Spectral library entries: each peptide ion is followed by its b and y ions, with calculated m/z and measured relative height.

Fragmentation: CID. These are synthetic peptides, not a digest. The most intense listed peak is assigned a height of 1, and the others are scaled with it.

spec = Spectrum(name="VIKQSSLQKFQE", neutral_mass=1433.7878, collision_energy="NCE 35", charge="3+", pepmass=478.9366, mz=[148.060,213.160,276.119,322.192,340.174,378.734,396.716,423.187,440.232,442.764,469.313,506.811,547.777,551.282,556.345,580.345,611.825,643.377,644.375,668.367,679.341,756.461,792.425,884.520], intensity=[0.058,0.151,0.023,0.070,0.081,0.186,0.163,0.023,0.023,0.093,0.023,0.047,0.035,0.140,0.023,0.093,1.000,0.163,0.430,0.128,0.407,0.047,0.070,0.012], assignment=["y1+","b2+","y2+","b6++","y5++","b7++","y6++","y3+","y7++","b8++","b4+","b9++","y9++","y4+","b5+","b10++","y10++","b6+","b11++","y11++","y5+","b7+","y6+","b8+"])

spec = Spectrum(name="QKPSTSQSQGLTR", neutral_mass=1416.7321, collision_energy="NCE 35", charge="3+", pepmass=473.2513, mz=[175.119,276.167,287.669,331.185,379.196,389.251,395.214,422.712,438.730,446.272,486.741,489.254,515.252,571.794,574.331,581.297,622.318,629.325,645.344,661.363,757.384,789.421,844.416], intensity=[0.030,0.151,0.091,0.212,0.121,0.121,0.151,0.151,0.091,1.000,0.121,0.030,0.030,0.030,0.394,0.727,0.030,0.061,0.061,0.636,0.091,0.061,0.030], assignment=["y1+","y2+","y5++","y6++","b7++","y3+","y7++","b8++","y8++","y4+","b9++","y9++","b10++","b11++","y5+","y11++","b12++","b6+","y12++","y6+","b7+","y7+","b8+"])

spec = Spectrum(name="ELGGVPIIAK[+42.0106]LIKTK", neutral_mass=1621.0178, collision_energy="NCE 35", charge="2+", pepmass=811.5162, mz=[248.160,357.177,376.255,456.245,478.829,489.340,583.897,602.424,623.892,633.431,661.942,666.382,690.453,746.995,772.529,779.466,843.566,956.650,1020.609,1069.734,1133.693,1166.787,1246.777,1265.855,1374.872,1379.898,1475.920], intensity=[0.010,0.020,0.020,0.070,0.010,0.020,0.290,0.030,0.010,0.030,0.020,0.010,0.110,0.050,0.030,0.030,0.070,0.080,0.030,0.010,0.020,1.000,0.020,0.010,0.010,0.020,0.010], assignment=["y2+","b4+","y3+","b5+","y8++","y4+","y10++","y5+","b12++","y11++","y12++","b7+","y13++","y14++","y6+","b8+","y7+","y8+","b10+","y9+","b11+","y10+","b12+","y11+","b13+","y13+","b14+"])

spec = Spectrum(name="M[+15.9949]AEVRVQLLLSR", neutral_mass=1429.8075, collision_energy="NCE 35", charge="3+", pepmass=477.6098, mz=[175.119,219.080,244.663,262.151,348.122,365.235,375.235,415.713,447.191,488.319,492.819,528.797,542.353,585.339,601.403,606.875,628.855,642.393], intensity=[0.038,0.154,0.077,0.077,0.154,0.038,0.269,0.154,0.077,0.154,0.269,0.192,0.692,0.269,0.154,1.000,0.077,0.346], assignment=["y1+","b2+","y4++","y2+","b3+","y6++","y3+","b7++","b4+","y4+","y8++","b9++","y9++","b10++","y5+","y10++","b11++","y11++"])

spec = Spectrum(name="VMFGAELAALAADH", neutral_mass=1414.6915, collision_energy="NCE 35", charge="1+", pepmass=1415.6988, mz=[413.178,506.243,526.262,597.299,635.286,668.336,748.370,781.420,819.407,890.444,910.463,981.500,1003.528,1038.521,1074.565,1145.602,1185.590,1260.629,1316.630], intensity=[0.030,0.030,0.160,0.230,0.040,0.130,0.120,0.150,0.230,1.000,0.080,0.020,0.610,0.140,0.630,0.270,0.220,0.110,0.010], assignment=["y4+","b5+","y5+","y6+","b6+","y7+","b7+","y8+","b8+","b9+","y9+","y10+","b10+","y11+","b11+","b12+","y12+","b13+","y13+"])

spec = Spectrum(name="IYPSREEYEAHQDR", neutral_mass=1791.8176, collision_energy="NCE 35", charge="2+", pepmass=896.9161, mz=[290.146,418.204,555.263,588.749,617.341,619.788,626.300,666.800,688.318,710.316,746.383,752.347,755.343,758.842,809.860,840.374,875.426,918.406,1038.489,1047.449,1167.532,1176.492,1238.569,1332.593,1375.628,1503.686,1618.713], intensity=[0.020,0.070,0.170,0.010,0.100,0.010,0.930,0.070,0.060,0.040,0.160,0.110,0.110,0.660,0.210,0.120,0.530,0.530,0.100,0.210,0.820,0.250,0.200,0.010,0.140,0.050,1.000], assignment=["y2+","y3+","y4+","y9++","b5+","b10++","y5+","y10++","b11++","y11++","b6+","b12++","y6+","y12++","b13++","y13++","b7+","y7+","b8+","y8+","b9+","y9+","b10+","y10+","b11+","b12+","b13+"])

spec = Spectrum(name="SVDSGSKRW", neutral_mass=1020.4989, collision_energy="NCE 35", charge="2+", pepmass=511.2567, mz=[187.108,205.097,302.135,317.177,361.198,389.167,409.212,418.206,446.188,467.741,489.293,533.220,576.325,633.347,720.379,817.416,835.406], intensity=[0.110,0.010,0.100,0.030,0.560,0.030,0.240,1.000,0.020,0.080,0.090,0.020,0.060,0.160,0.240,0.050,0.450], assignment=["b2+","y1+","b3+","y5++","y2+","b4+","b8++","y7++","b5+","y8++","y3+","b6+","y4+","y5+","y6+","b8+","y7+"])

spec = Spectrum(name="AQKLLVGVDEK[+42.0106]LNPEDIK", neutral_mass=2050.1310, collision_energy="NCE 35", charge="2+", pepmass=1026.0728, mz=[328.198,375.224,441.282,527.301,554.366,564.301,601.319,612.353,621.814,653.434,671.348,710.456,715.362,725.917,749.393,774.443,805.935,809.524,828.446,838.965,862.477,896.478,924.551,926.525,953.020,990.554,998.552,1053.594,1127.594,1223.699,1242.621,1336.783,1341.690,1398.711,1450.826,1497.780,1610.864,1676.922,1723.948,1791.949], intensity=[0.040,0.060,0.120,0.020,0.180,0.020,0.410,0.020,0.010,0.460,0.020,0.120,0.340,0.030,0.020,0.040,0.020,0.320,0.170,0.020,0.030,0.240,0.240,0.320,0.070,0.090,0.200,0.070,0.270,0.120,0.440,0.280,0.170,1.000,0.460,0.340,0.190,0.070,0.060,0.250], assignment=["b3+","y3+","b4+","b10++","b5+","y9++","y5+","b11++","y10++","b6+","y11++","b7+","y6+","b13++","y13++","b14++","y14++","b8+","y7+","b15++","y15++","b16++","b9+","y16++","b17++","y17++","y8+","b10+","y9+","b11+","y10+","b12+","y11+","y12+","b13+","y13+","y14+","b15+","y15+","b16+"])

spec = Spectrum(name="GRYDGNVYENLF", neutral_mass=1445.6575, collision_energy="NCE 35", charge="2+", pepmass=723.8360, mz=[279.170,393.213,492.220,522.256,584.755,641.297,663.284,685.319,762.353,925.416,1054.459,1168.502,1281.586], intensity=[0.020,0.020,0.030,0.020,0.100,1.000,0.020,0.090,0.180,0.080,0.090,0.070,0.010], assignment=["y2+","y3+","b4+","y4+","b10++","b11++","b6+","y5+","b7+","b8+","b9+","b10+","b11+"])

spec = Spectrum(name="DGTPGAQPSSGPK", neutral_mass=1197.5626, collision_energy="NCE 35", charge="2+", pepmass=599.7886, mz=[274.103,463.241,499.215,513.764,572.304,627.273,700.362,771.400,828.421,925.474], intensity=[0.050,1.000,0.020,0.050,0.170,0.040,0.070,0.020,0.050,0.200], assignment=["b3+","y10++","b6+","y11++","y6+","b7+","y7+","y8+","y9+","y10+"])